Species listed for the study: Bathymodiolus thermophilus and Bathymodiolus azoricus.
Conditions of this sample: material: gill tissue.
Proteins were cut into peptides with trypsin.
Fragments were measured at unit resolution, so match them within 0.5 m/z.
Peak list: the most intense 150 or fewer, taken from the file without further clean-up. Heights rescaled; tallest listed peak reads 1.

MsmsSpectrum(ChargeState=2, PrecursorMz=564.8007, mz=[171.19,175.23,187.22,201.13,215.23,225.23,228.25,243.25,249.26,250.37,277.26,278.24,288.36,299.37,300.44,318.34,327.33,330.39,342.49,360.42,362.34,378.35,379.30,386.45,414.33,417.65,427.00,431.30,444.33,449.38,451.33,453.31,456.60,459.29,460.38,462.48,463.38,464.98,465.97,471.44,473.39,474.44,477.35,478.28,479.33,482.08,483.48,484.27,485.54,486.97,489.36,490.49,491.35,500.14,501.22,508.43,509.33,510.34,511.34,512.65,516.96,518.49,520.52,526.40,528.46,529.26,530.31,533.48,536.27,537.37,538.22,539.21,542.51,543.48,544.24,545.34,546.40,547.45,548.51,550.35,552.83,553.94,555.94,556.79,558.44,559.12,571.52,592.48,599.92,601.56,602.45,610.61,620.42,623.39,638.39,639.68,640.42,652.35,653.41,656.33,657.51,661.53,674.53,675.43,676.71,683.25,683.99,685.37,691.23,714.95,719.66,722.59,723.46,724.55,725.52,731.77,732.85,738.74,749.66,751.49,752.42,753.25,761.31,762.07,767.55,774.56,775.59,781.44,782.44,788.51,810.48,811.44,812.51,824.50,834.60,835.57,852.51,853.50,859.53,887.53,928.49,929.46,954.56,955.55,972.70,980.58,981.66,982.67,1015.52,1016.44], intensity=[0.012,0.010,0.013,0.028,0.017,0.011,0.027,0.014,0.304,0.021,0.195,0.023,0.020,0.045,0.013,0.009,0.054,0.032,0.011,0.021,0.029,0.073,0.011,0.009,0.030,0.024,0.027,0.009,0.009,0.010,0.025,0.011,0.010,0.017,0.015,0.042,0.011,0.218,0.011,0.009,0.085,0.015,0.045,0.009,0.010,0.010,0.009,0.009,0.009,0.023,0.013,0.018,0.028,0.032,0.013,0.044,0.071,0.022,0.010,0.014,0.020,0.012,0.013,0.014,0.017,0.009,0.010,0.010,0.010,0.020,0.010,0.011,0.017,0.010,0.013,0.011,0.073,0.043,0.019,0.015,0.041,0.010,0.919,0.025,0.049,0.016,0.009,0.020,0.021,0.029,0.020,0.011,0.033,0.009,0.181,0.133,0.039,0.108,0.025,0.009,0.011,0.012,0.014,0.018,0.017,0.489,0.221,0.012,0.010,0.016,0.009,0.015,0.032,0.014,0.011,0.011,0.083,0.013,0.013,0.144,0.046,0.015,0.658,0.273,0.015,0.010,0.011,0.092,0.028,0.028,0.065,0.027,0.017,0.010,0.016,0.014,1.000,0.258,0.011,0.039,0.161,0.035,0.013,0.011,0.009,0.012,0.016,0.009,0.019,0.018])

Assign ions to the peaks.
362.34 = y3 +NTK; 509.33 = y4 +F; 638.39 = y5 +E; 751.49 = y6 +I; 852.51 = y7 +T; 277.26 = b2 +YI; 378.35 = b3 +T; 473.39 = b4-H2O; 249.26 = a2; 555.94 = parent-H2O^2+; 379.30 = b3 iso1; 474.44 = b4-H2O iso1; 510.34 = y4 iso1; 752.42 = y6 iso1; 853.50 = y7 iso1

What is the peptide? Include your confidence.
#1 YITIEFNTK (probable)

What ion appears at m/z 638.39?
The m/z 638.39 peak is y5, meaning the last 5 residues (EFNTK), charge 1+.

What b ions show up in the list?
b2 and b3.

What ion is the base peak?
m/z 852.51 corresponds to y7, i.e. the last 7 residues (TIEFNTK), charge 1+.